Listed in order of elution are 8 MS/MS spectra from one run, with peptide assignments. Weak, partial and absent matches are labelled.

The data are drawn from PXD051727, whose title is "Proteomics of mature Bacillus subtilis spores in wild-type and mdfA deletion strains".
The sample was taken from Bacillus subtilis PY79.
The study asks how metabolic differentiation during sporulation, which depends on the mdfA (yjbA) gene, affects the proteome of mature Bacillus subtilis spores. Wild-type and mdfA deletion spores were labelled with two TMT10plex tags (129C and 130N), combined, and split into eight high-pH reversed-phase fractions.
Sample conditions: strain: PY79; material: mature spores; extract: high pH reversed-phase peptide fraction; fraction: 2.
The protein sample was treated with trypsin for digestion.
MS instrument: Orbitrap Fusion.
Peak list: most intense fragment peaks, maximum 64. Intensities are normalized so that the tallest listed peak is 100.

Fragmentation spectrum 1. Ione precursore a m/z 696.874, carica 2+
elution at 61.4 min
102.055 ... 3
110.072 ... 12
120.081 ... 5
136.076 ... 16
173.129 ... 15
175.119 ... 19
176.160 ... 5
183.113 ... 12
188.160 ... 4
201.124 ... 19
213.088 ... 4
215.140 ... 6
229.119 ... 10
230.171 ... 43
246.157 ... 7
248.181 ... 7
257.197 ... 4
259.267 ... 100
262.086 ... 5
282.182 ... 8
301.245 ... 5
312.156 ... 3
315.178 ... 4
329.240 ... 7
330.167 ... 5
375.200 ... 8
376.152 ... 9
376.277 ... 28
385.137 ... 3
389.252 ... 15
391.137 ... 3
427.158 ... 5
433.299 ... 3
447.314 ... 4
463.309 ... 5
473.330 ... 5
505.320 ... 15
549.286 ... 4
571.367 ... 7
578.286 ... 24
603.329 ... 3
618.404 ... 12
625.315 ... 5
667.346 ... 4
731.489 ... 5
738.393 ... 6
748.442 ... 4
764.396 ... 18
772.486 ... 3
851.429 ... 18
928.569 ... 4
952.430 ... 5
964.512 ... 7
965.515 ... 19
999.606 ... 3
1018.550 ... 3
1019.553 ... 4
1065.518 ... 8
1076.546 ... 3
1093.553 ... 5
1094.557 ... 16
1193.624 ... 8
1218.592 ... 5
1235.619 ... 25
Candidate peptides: {"[TMT6plex]-VIELSMDEAR via the M+1 peak": "55%", "other": "45%"}
Neutral mass: 1391.733 Da (M+1 peak)
Fragment annotation:
102.055 ... 3 <Imm-E>
110.072 ... 12 <?>
120.081 ... 5 <?>
136.076 ... 16 <?>
173.129 ... 15 <?>
175.119 ... 19 <y1>
176.160 ... 5 <?>
183.113 ... 12 <?>
188.160 ... 4 <?>
201.124 ... 19 <?>
213.088 ... 4 <?>
215.140 ... 6 <?>
229.119 ... 10 <?>
230.171 ... 43 <cleaved tag>
246.157 ... 7 <y2>
248.181 ... 7 <?>
257.197 ... 4 <?>
259.267 ... 100 <?>
262.086 ... 5 <?>
282.182 ... 8 <?>
301.245 ... 5 <a1>
312.156 ... 3 <?>
315.178 ... 4 <?>
329.240 ... 7 <b1>
330.167 ... 5 <?>
375.200 ... 8 <y3>
376.152 ... 9 <?>
376.277 ... 28 <?>
385.137 ... 3 <?>
389.252 ... 15 <?>
391.137 ... 3 <?>
427.158 ... 5 <?>
433.299 ... 3 <?>
447.314 ... 4 <?>
463.309 ... 5 <?>
473.330 ... 5 <?>
505.320 ... 15 <?>
549.286 ... 4 <?>
571.367 ... 7 <b3>
578.286 ... 24 <?>
603.329 ... 3 <?>
618.404 ... 12 <?>
625.315 ... 5 <?>
667.346 ... 4 <?>
731.489 ... 5 <?>
738.393 ... 6 <?>
748.442 ... 4 <?>
764.396 ... 18 <?>
772.486 ... 3 <?>
851.429 ... 18 <?>
928.569 ... 4 <?>
952.430 ... 5 <?>
964.512 ... 7 <?>
965.515 ... 19 <?>
999.606 ... 3 <?>
1018.550 ... 3 <?>
1019.553 ... 4 <?>
1065.518 ... 8 <?>
1076.546 ... 3 <?>
1093.553 ... 5 <?>
1094.557 ... 16 <?>
1193.624 ... 8 <?>
1218.592 ... 5 <?>
1235.619 ... 25 <?>

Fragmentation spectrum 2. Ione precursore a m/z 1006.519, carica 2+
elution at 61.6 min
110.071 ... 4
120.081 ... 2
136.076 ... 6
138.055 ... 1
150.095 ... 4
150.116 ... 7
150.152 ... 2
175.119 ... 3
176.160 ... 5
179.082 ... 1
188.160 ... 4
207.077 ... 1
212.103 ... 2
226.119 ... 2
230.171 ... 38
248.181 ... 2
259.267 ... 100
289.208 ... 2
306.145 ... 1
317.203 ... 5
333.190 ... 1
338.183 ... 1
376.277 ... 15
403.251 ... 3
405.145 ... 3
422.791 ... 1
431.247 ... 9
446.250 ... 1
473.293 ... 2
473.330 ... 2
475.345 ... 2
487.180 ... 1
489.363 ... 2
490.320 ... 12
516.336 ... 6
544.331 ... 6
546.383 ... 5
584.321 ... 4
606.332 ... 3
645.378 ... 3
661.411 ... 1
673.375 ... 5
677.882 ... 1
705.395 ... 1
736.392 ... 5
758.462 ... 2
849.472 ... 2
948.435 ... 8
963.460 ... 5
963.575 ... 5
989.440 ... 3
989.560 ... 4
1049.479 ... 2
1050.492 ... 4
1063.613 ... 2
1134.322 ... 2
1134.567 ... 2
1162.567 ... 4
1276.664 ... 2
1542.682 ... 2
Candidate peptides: {"[TMT6plex]-SNIEC[Carbamidomethyl]DTLIMDNK[TMT6plex] via the M+1 peak": "99%"}
Share of listed intensity explained: 39%
Cleavages seen: 10 of 12
Neutral mass: 2011.023 Da (M+1 peak)
Order not fixed by the main ion series: C5-D6, M10-D11
Fragment annotation:
110.071 ... 4 <?>
120.081 ... 2 <?>
136.076 ... 6 <?>
138.055 ... 1 <?>
150.095 ... 4 <?>
150.116 ... 7 <?>
150.152 ... 2 <?>
175.119 ... 3 <?>
176.160 ... 5 <?>
179.082 ... 1 <?>
188.160 ... 4 <?>
207.077 ... 1 <?>
212.103 ... 2 <?>
226.119 ... 2 <?>
230.171 ... 38 <cleaved tag>
248.181 ... 2 <?>
259.267 ... 100 <?>
289.208 ... 2 <a1>
306.145 ... 1 <?>
317.203 ... 5 <b1>
333.190 ... 1 <?>
338.183 ... 1 <?>
376.277 ... 15 <y1>
403.251 ... 3 <a2>
405.145 ... 3 <?>
422.791 ... 1 <?>
431.247 ... 9 <b2>
446.250 ... 1 <?>
473.293 ... 2 <y2-NH3>
473.330 ... 2 <?>
475.345 ... 2 <?>
487.180 ... 1 <?>
489.363 ... 2 <?>
490.320 ... 12 <y2>
516.336 ... 6 <a3>
544.331 ... 6 <b3>
546.383 ... 5 <?>
584.321 ... 4 <?>
606.332 ... 3 <?>
645.378 ... 3 <a4>
661.411 ... 1 <?>
673.375 ... 5 <b4>
677.882 ... 1 <?>
705.395 ... 1 <?>
736.392 ... 5 <y4>
758.462 ... 2 <?>
849.472 ... 2 <y5>
948.435 ... 8 <b6>
963.460 ... 5 <?>
963.575 ... 5 <?>
989.440 ... 3 <?>
989.560 ... 4 <?>
1049.479 ... 2 <b7>
1050.492 ... 4 <?>
1063.613 ... 2 <y7>
1134.322 ... 2 <?>
1134.567 ... 2 <a8>
1162.567 ... 4 <b8>
1276.664 ... 2 <?>
1542.682 ... 2 <?>

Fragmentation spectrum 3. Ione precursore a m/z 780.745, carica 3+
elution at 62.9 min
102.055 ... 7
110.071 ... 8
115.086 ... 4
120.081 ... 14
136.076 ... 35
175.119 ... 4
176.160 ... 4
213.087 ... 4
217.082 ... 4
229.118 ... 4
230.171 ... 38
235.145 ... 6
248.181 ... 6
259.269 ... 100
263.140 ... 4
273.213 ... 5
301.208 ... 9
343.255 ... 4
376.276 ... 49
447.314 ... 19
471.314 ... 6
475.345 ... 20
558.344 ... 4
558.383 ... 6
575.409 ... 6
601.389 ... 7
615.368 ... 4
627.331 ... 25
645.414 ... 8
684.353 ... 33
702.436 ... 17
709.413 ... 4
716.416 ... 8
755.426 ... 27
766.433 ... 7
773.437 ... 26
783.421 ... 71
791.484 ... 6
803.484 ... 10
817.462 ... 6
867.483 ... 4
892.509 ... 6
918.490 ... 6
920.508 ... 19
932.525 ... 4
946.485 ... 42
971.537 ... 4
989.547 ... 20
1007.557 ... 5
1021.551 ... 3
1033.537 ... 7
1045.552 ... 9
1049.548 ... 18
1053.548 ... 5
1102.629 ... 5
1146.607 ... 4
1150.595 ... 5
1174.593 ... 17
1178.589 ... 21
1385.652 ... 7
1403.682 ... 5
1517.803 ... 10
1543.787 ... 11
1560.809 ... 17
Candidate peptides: {"[TMT6plex]-APNN[Deamidated]GVYVEIGETGSM[Oxidation]VK[TMT6plex]": "90%", "[TMT6plex]-APN[Deamidated]NGVYVEIGETGSM[Oxidation]VK[TMT6plex]": "10%"}
The site of the modification is ambiguous.
Share of listed intensity explained: 55%
Cleavages seen: 13 of 17
Neutral mass: 2339.213 Da
Order not fixed by the main ion series: P2-N4, G11-E12, S15-M16
Fragment annotation (top candidate):
102.055 ... 7 <Imm-E>
110.071 ... 8 <?>
115.086 ... 4 <?>
120.081 ... 14 <?>
136.076 ... 35 <Imm-Y>
175.119 ... 4 <?>
176.160 ... 4 <?>
213.087 ... 4 <?>
217.082 ... 4 <?>
229.118 ... 4 <?>
230.171 ... 38 <cleaved tag>
235.145 ... 6 <?>
248.181 ... 6 <?>
259.269 ... 100 <?>
263.140 ... 4 <?>
273.213 ... 5 <a1>
301.208 ... 9 <b1>
343.255 ... 4 <?>
376.276 ... 49 <y1>
447.314 ... 19 <?>
471.314 ... 6 <?>
475.345 ... 20 <y2>
558.344 ... 4 <?>
558.383 ... 6 <y3-CH4SO>
575.409 ... 6 <?>
601.389 ... 7 <?>
615.368 ... 4 <?>
627.331 ... 25 <b4>
645.414 ... 8 <y4-CH4SO>
684.353 ... 33 <b5>
702.436 ... 17 <y5-CH4SO>
709.413 ... 4 <y4>
716.416 ... 8 <?>
755.426 ... 27 <a6>
766.433 ... 7 <y5>
773.437 ... 26 <?>
783.421 ... 71 <b6>
791.484 ... 6 <?>
803.484 ... 10 <y6-CH4SO>
817.462 ... 6 <?>
867.483 ... 4 <y6>
892.509 ... 6 <?>
918.490 ... 6 <a7>
920.508 ... 19 <?>
932.525 ... 4 <y7-CH4SO>
946.485 ... 42 <b7>
971.537 ... 4 <?>
989.547 ... 20 <y8-CH4SO>
1007.557 ... 5 <?>
1021.551 ... 3 <?>
1033.537 ... 7 <?>
1045.552 ... 9 <b8>
1049.548 ... 18 <?>
1053.548 ... 5 <y8>
1102.629 ... 5 <y9-CH4SO>
1146.607 ... 4 <a9>
1150.595 ... 5 <?>
1174.593 ... 17 <b9>
1178.589 ... 21 <?>
1385.652 ... 7 <?>
1403.682 ... 5 <?>
1517.803 ... 10 <?>
1543.787 ... 11 <?>
1560.809 ... 17 <?>

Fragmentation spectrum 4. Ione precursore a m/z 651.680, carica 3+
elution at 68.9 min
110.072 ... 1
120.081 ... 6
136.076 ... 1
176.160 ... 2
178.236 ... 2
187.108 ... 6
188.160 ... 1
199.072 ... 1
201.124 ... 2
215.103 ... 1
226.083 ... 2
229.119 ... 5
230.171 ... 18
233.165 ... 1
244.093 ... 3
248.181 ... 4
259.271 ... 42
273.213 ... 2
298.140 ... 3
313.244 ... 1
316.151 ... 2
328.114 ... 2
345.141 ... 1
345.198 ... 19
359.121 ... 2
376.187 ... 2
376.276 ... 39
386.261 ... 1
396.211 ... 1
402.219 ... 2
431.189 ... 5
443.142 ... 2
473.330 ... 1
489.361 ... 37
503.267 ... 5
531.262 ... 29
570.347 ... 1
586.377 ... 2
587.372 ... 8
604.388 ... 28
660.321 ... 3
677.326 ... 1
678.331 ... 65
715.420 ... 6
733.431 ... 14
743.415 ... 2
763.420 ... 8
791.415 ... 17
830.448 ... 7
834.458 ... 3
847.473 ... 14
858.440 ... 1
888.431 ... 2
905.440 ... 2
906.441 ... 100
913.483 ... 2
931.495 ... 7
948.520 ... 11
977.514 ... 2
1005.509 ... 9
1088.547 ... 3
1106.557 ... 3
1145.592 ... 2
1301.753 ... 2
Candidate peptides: {"[TMT6plex]-N[Deamidated]GEFIDVTNEDLK[TMT6plex]": "99%"}
Share of listed intensity explained: 84%
Cleavages seen: 12 of 12
Neutral mass: 1952.018 Da
Order not fixed by the main ion series: none
Fragment annotation:
110.072 ... 1 <?>
120.081 ... 6 <Imm-F>
136.076 ... 1 <?>
176.160 ... 2 <?>
178.236 ... 2 <?>
187.108 ... 6 <int(DV-CO)>
188.160 ... 1 <?>
199.072 ... 1 <?>
201.124 ... 2 <int(VT)>
215.103 ... 1 <int(DV)>
226.083 ... 2 <int(NE-H2O)>
229.119 ... 5 <int(ID)>
230.171 ... 18 <cleaved tag>
233.165 ... 1 <?>
244.093 ... 3 <int(NE)>
248.181 ... 4 <?>
259.271 ... 42 <?>
273.213 ... 2 <?>
298.140 ... 3 <int(DVT-H2O)>
313.244 ... 1 <?>
316.151 ... 2 <int(DVT)>
328.114 ... 2 <?>
345.141 ... 1 <int(TNE)>
345.198 ... 19 <b1>
359.121 ... 2 <int(NED)>
376.187 ... 2 <int(FID)>
376.276 ... 39 <y1>
386.261 ... 1 <?>
396.211 ... 1 <?>
402.219 ... 2 <b2>
431.189 ... 5 <?>
443.142 ... 2 <?>
473.330 ... 1 <?>
489.361 ... 37 <y2>
503.267 ... 5 <a3>
531.262 ... 29 <b3>
570.347 ... 1 <?>
586.377 ... 2 <y3-H2O>
587.372 ... 8 <?>
604.388 ... 28 <y3>
660.321 ... 3 <b4-H2O>
677.326 ... 1 <?>
678.331 ... 65 <b4>
715.420 ... 6 <y4-H2O>
733.431 ... 14 <y4>
743.415 ... 2 <?>
763.420 ... 8 <a5>
791.415 ... 17 <b5>
830.448 ... 7 <y5-NH3>
834.458 ... 3 <?>
847.473 ... 14 <y5>
858.440 ... 1 <?>
888.431 ... 2 <b6-H2O>
905.440 ... 2 <?>
906.441 ... 100 <b6>
913.483 ... 2 <?>
931.495 ... 7 <y6-NH3>
948.520 ... 11 <y6>
977.514 ... 2 <a7>
1005.509 ... 9 <b7>
1088.547 ... 3 <b8-H2O>
1106.557 ... 3 <b8>
1145.592 ... 2 <y8-NH3>
1301.753 ... 2 <?>

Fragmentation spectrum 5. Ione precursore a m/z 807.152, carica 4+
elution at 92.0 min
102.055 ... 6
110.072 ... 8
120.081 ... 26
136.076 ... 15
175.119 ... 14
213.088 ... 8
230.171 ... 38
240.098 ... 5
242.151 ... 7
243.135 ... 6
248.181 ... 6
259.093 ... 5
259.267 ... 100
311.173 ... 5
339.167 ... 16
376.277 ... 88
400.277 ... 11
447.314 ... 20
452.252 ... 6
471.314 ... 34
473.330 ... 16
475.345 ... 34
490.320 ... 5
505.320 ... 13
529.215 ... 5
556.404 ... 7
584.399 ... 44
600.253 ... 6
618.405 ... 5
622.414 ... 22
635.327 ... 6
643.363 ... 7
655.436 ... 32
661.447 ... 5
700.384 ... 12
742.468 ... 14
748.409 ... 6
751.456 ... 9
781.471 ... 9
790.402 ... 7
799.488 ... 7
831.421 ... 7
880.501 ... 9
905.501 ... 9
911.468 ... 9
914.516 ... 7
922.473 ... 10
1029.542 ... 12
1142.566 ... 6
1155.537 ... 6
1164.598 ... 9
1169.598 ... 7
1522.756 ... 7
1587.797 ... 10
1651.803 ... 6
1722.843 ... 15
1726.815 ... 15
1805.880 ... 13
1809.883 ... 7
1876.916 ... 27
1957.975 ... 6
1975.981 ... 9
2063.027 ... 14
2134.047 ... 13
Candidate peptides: {"[TMT6plex]-GIAIASGNDASVAM[Oxidation]AEFISGSEEEFVK[TMT6plex] + a sodium ion in place of a proton (+21.982 Da) (site open)": "90%"}
Neutral mass: 3224.579 Da
Fragment annotation:
102.055 ... 6 <Imm-E>
110.072 ... 8 <?>
120.081 ... 26 <Imm-F>
136.076 ... 15 <?>
175.119 ... 14 <?>
213.088 ... 8 <?>
230.171 ... 38 <cleaved tag>
240.098 ... 5 <?>
242.151 ... 7 <?>
243.135 ... 6 <?>
248.181 ... 6 <?>
259.093 ... 5 <int(EE)>
259.267 ... 100 <?>
311.173 ... 5 <?>
339.167 ... 16 <?>
376.277 ... 88 <y1>
400.277 ... 11 <b2>
447.314 ... 20 <?>
452.252 ... 6 <?>
471.314 ... 34 <b3>
473.330 ... 16 <?>
475.345 ... 34 <y2>
490.320 ... 5 <?>
505.320 ... 13 <?>
529.215 ... 5 <?>
556.404 ... 7 <a4>
584.399 ... 44 <b4>
600.253 ... 6 <?>
618.405 ... 5 <?>
622.414 ... 22 <y3>
635.327 ... 6 <?>
643.363 ... 7 <?>
655.436 ... 32 <b5>
661.447 ... 5 <?>
700.384 ... 12 <?>
742.468 ... 14 <b6>
748.409 ... 6 <?>
751.456 ... 9 <y4>
781.471 ... 9 <?>
790.402 ... 7 <?>
799.488 ... 7 <b7>
831.421 ... 7 <?>
880.501 ... 9 <y5>
905.501 ... 9 <?>
911.468 ... 9 <?>
914.516 ... 7 <?>
922.473 ... 10 <?>
1029.542 ... 12 <?>
1142.566 ... 6 <?>
1155.537 ... 6 <?>
1164.598 ... 9 <?>
1169.598 ... 7 <b11-NH3>
1522.756 ... 7 <y11>
1587.797 ... 10 <?>
1651.803 ... 6 <y12>
1722.843 ... 15 <y13>
1726.815 ... 15 <?>
1805.880 ... 13 <y14-CH4SO>
1809.883 ... 7 <?>
1876.916 ... 27 <y15-CH4SO>
1957.975 ... 6 <?>
1975.981 ... 9 <y16-CH4SO>
2063.027 ... 14 <y17-CH4SO>
2134.047 ... 13 <y18-CH4SO>

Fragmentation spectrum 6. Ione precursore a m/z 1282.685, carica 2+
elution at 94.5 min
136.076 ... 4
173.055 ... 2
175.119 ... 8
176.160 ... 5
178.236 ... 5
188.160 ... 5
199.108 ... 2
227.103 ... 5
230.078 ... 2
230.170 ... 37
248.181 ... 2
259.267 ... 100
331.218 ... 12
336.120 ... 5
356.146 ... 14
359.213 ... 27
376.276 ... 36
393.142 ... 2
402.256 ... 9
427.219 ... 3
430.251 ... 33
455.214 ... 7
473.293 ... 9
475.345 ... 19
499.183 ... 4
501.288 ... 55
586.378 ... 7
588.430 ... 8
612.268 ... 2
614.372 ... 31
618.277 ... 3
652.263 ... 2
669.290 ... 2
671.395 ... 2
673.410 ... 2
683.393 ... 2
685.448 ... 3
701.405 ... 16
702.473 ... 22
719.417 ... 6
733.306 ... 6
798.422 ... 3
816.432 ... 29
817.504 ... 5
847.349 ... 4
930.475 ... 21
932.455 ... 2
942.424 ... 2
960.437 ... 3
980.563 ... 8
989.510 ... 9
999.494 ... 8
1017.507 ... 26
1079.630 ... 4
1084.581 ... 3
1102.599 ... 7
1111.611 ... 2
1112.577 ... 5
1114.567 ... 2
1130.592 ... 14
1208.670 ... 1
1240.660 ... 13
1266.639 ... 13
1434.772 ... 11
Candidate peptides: {"[TMT6plex]-EAALSN[Deamidated]NSIPEEVYDNLVK[TMT6plex]": "98%"}
Share of listed intensity explained: 73%
Cleavages seen: 17 of 18
Neutral mass: 2563.355 Da
Order not fixed by the main ion series: P10-E11
Fragment annotation:
136.076 ... 4 <Imm-Y>
173.055 ... 2 <?>
175.119 ... 8 <?>
176.160 ... 5 <?>
178.236 ... 5 <?>
188.160 ... 5 <?>
199.108 ... 2 <int(PE-CO)>
227.103 ... 5 <int(PE)>
230.078 ... 2 <int(N[Deamidated]N)>
230.170 ... 37 <cleaved tag>
248.181 ... 2 <?>
259.267 ... 100 <?>
331.218 ... 12 <a1>
336.120 ... 5 <?>
356.146 ... 14 <int(PEE)>
359.213 ... 27 <b1>
376.276 ... 36 <y1>
393.142 ... 2 <int(YDN)>
402.256 ... 9 <a2>
427.219 ... 3 <int(SIPE)>
430.251 ... 33 <b2>
455.214 ... 7 <int(PEEV)>
473.293 ... 9 <a3>
475.345 ... 19 <y2>
499.183 ... 4 <?>
501.288 ... 55 <b3>
586.378 ... 7 <a4>
588.430 ... 8 <y3>
612.268 ... 2 <?>
614.372 ... 31 <b4>
618.277 ... 3 <int(PEEVY)>
652.263 ... 2 <?>
669.290 ... 2 <?>
671.395 ... 2 <?>
673.410 ... 2 <a5>
683.393 ... 2 <b5-H2O>
685.448 ... 3 <y4-NH3>
701.405 ... 16 <b5>
702.473 ... 22 <y4>
719.417 ... 6 <?>
733.306 ... 6 <int(PEEVYD)>
798.422 ... 3 <b6-H2O>
816.432 ... 29 <b6>
817.504 ... 5 <y5>
847.349 ... 4 <?>
930.475 ... 21 <b7>
932.455 ... 2 <?>
942.424 ... 2 <?>
960.437 ... 3 <?>
980.563 ... 8 <y6>
989.510 ... 9 <a8>
999.494 ... 8 <b8-H2O>
1017.507 ... 26 <b8>
1079.630 ... 4 <y7>
1084.581 ... 3 <?>
1102.599 ... 7 <a9>
1111.611 ... 2 <?>
1112.577 ... 5 <b9-H2O>
1114.567 ... 2 <?>
1130.592 ... 14 <b9>
1208.670 ... 1 <y8>
1240.660 ... 13 <?>
1266.639 ... 13 <?>
1434.772 ... 11 <y10>

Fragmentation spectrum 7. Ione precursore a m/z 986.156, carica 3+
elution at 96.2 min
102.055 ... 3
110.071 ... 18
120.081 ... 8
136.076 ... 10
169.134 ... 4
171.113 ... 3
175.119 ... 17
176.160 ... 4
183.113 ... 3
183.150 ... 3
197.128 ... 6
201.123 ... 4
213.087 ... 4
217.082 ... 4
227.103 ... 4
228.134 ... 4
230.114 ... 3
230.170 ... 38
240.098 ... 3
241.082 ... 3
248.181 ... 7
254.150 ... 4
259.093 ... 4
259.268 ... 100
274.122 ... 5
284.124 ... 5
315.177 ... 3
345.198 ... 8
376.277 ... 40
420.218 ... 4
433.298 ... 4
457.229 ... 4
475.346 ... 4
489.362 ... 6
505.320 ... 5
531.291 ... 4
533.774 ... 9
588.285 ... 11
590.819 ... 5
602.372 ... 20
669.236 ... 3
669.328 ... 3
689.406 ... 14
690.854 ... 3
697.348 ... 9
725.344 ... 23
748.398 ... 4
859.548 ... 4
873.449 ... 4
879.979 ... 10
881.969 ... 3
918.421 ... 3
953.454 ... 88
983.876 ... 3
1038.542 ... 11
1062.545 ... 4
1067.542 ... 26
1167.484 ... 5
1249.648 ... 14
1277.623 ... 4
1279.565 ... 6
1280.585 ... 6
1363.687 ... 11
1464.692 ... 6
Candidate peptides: {"[TMT6plex]-N[Deamidated]NEHLDILSNIAIIC[Carbamidomethyl]SEEENIER via the M+1 peak": "65%", "other": "35%"}
Neutral mass: 2955.446 Da (M+1 peak)
Fragment annotation:
102.055 ... 3 <Imm-E>
110.071 ... 18 <Imm-H>
120.081 ... 8 <?>
136.076 ... 10 <?>
169.134 ... 4 <?>
171.113 ... 3 <?>
175.119 ... 17 <y1>
176.160 ... 4 <?>
183.113 ... 3 <?>
183.150 ... 3 <?>
197.128 ... 6 <?>
201.123 ... 4 <?>
213.087 ... 4 <?>
217.082 ... 4 <?>
227.103 ... 4 <?>
228.134 ... 4 <?>
230.114 ... 3 <?>
230.170 ... 38 <cleaved tag>
240.098 ... 3 <?>
241.082 ... 3 <?>
248.181 ... 7 <?>
254.150 ... 4 <?>
259.093 ... 4 <?>
259.268 ... 100 <?>
274.122 ... 5 <?>
284.124 ... 5 <?>
315.177 ... 3 <?>
345.198 ... 8 <b1>
376.277 ... 40 <?>
420.218 ... 4 <?>
433.298 ... 4 <?>
457.229 ... 4 <?>
475.346 ... 4 <?>
489.362 ... 6 <?>
505.320 ... 5 <?>
531.291 ... 4 <y4>
533.774 ... 9 <b7^2+>
588.285 ... 11 <b3>
590.819 ... 5 <?>
602.372 ... 20 <?>
669.236 ... 3 <?>
669.328 ... 3 <?>
689.406 ... 14 <?>
690.854 ... 3 <b10^2+>
697.348 ... 9 <a4>
725.344 ... 23 <b4>
748.398 ... 4 <?>
859.548 ... 4 <?>
873.449 ... 4 <?>
879.979 ... 10 <?>
881.969 ... 3 <?>
918.421 ... 3 <y7>
953.454 ... 88 <b6>
983.876 ... 3 <?>
1038.542 ... 11 <?>
1062.545 ... 4 <?>
1067.542 ... 26 <?>
1167.484 ... 5 <?>
1249.648 ... 14 <?>
1277.623 ... 4 <?>
1279.565 ... 6 <?>
1280.585 ... 6 <?>
1363.687 ... 11 <b10-NH3>
1464.692 ... 6 <?>

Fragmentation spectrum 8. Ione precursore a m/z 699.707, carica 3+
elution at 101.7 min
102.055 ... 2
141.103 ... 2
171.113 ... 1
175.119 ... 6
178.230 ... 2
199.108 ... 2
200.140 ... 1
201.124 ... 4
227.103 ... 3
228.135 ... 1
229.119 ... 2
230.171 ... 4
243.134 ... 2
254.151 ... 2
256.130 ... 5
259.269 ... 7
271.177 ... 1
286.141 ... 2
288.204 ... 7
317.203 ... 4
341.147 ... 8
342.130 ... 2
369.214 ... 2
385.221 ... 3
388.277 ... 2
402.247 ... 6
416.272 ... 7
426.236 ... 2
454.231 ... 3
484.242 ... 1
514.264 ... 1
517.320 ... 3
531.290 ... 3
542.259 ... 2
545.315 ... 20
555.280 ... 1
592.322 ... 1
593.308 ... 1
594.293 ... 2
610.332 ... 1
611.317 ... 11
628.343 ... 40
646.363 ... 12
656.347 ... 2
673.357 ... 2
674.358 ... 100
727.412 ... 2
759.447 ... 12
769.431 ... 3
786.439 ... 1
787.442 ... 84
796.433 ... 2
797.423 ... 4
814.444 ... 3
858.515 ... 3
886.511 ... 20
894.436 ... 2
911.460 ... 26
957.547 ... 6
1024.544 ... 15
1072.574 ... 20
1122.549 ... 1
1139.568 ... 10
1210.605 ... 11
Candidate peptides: no peptide assigned
Neutral mass: 2096.099 Da